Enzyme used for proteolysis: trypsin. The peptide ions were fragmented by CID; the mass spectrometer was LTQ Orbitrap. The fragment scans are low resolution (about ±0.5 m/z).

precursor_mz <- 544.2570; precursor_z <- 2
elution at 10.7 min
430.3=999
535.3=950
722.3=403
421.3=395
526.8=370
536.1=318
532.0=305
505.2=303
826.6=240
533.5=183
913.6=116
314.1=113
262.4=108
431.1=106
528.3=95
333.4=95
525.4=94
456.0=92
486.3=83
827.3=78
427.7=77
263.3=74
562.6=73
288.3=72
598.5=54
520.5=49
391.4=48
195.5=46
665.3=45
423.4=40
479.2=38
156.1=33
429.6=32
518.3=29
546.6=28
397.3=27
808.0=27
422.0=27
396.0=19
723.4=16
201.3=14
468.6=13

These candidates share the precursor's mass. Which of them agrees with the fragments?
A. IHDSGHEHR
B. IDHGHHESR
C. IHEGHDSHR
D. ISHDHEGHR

The answer is B.

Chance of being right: 0.99
Peak assignments:
262.4	y2
391.4	y3
528.3	y4
665.3	y5
333.4	y5^2
722.3	y6
430.3	y7^2
423.4	b4
826.6	b7
913.6	b8
201.3	a2
535.3	parent-H2O^2
723.4	y6 M+1